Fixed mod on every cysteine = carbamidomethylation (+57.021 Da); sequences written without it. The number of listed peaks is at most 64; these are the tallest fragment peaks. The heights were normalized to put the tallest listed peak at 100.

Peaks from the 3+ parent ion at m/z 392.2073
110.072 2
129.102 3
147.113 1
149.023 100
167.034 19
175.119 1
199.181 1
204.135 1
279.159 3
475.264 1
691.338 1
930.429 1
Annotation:
147.113  y1
475.264  y4
691.338  y6
129.102  y1-H2O
930.429  y8-H2O
199.181  a2
Shortlist:
1) LLEQTDGRDK (strong, 90%)
PTMs: none
Formula: C48H83N15O19
Calculated monoisotopic mass: 1173.5990 Da
Share of listed intensity explained: 6%
Cleavages seen: 3 of 9
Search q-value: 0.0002
From protein: Glycosomal membrane protein, putative (Tb11.01.3370, Q383C6)
Neutral mass: 1173.600 Da

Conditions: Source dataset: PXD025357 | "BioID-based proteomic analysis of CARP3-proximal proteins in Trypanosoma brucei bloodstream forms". The specimen is from Trypanosoma brucei. Sample conditions: material: cells; time: bloodstream form. Digest: trypsin. Instrument of acquisition: Q Exactive. Charge deconvolution was applied to those fragments whose charge was readable.